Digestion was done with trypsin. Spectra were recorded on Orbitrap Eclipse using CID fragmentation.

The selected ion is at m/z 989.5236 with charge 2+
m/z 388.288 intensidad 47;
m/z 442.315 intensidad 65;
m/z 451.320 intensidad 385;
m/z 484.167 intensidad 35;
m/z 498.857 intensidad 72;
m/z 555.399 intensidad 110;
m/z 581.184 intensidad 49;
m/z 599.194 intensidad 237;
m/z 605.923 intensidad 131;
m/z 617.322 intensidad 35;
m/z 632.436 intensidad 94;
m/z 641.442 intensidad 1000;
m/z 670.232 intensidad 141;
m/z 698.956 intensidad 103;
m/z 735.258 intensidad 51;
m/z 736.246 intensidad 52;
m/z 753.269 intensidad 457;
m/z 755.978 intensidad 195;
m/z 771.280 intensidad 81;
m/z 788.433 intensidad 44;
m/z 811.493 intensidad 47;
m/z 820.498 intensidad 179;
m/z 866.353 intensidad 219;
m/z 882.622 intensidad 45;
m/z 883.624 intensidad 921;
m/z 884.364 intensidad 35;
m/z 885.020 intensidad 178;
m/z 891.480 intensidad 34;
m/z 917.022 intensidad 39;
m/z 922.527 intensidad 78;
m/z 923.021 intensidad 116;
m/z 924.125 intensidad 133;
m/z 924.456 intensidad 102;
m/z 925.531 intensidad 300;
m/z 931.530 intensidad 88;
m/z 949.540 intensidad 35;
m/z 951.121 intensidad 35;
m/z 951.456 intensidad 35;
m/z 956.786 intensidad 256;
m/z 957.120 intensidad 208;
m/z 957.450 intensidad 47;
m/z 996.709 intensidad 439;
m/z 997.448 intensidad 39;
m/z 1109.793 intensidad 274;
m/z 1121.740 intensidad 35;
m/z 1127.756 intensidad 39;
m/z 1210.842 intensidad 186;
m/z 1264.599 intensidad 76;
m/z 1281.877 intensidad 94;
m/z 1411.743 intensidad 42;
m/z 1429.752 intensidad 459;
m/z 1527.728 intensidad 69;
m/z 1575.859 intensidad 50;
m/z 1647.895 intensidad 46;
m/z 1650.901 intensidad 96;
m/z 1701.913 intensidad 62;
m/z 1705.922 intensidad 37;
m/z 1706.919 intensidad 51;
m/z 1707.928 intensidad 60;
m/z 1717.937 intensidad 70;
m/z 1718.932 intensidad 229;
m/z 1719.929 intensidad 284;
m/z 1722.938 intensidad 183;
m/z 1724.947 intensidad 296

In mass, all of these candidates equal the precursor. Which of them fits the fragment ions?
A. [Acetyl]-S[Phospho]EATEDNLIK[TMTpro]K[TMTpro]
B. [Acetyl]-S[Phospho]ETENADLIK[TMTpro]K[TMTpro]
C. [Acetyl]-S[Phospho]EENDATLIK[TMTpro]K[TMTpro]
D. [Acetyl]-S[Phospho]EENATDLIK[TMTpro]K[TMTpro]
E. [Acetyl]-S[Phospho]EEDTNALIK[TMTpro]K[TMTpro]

Select C ([Acetyl]-S[Phospho]EENDATLIK[TMTpro]K[TMTpro]). Count of matched b and y ions: 7 for A, 7 for B, 13 for C, 9 for D and 8 for E.

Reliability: 99%
Peak identities: 451.320 = y1, 484.167 = b4-H3PO4, 599.194 = b5-H3PO4, 605.923 = y5 2+, 632.436 = y6-H2O 2+, 641.442 = y6 2+, 670.232 = b6-H3PO4, 698.956 = y7 2+, 755.978 = y8 2+, 771.280 = b7-H3PO4, 811.493 = y9-H2O 2+, 820.498 = y9 2+, 883.624 = y2, 884.364 = b8-H3PO4, 885.020 = y10 2+, 996.709 = y3, 997.448 = b9-H3PO4, 1109.793 = y4, 1210.842 = y5, 1281.877 = y6, 1429.752 = b10-H3PO4, 1527.728 = b10